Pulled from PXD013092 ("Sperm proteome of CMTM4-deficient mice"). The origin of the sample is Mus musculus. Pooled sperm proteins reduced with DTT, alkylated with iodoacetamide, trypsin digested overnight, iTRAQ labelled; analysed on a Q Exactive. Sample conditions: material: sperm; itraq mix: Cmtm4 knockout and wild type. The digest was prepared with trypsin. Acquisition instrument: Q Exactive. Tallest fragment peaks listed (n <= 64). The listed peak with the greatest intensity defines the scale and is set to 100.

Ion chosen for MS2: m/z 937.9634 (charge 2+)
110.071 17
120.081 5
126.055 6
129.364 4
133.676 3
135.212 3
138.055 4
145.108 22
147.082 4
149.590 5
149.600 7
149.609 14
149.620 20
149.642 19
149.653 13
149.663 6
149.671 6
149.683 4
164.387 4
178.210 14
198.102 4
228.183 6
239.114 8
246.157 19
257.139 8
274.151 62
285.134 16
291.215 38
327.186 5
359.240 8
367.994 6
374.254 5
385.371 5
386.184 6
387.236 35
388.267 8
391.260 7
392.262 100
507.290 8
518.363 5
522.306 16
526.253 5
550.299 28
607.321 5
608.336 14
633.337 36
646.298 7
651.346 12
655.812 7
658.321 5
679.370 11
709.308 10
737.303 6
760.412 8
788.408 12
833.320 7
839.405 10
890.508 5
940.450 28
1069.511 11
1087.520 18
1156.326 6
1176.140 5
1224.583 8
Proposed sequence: (itraq4)-EIYTHFTC(cam)ATDTK(itraq4)
Chance of being right: 99%
PTMs: an iTRAQ 4-plex tag on the N-terminus, carbamidomethylation on C8 and an iTRAQ 4-plex tag on K13
Molecular formula: C77[13C]6H127N19[15N]2O26S
Calculated monoisotopic mass: 1873.9124 Da
Explained intensity: 69%
Backbone bonds with an ion: 12 of 12
Measured neutral mass: 1873.912 Da
Matched peaks: 110.071 is imm H | 120.081 is imm F | 145.108 is intact tag | 239.114 is TH internal | 246.157 is a1 | 257.139 is HF-CO internal | 274.151 is b1 | 285.134 is HF internal | 291.215 is y1 | 359.240 is a2 | 374.254 is y2-H2O | 386.184 is THF internal | 387.236 is b2 | 392.262 is y2 | 507.290 is y3 | 522.306 is a3 | 550.299 is b3 | 608.336 is y4 | 633.337 is b4-H2O | 651.346 is b4 | 679.370 is y5 | 760.412 is a5 | 788.408 is b5 | 839.405 is y6 | 940.450 is y7 | 1069.511 is y8-H2O | 1087.520 is y8 | 1224.583 is y9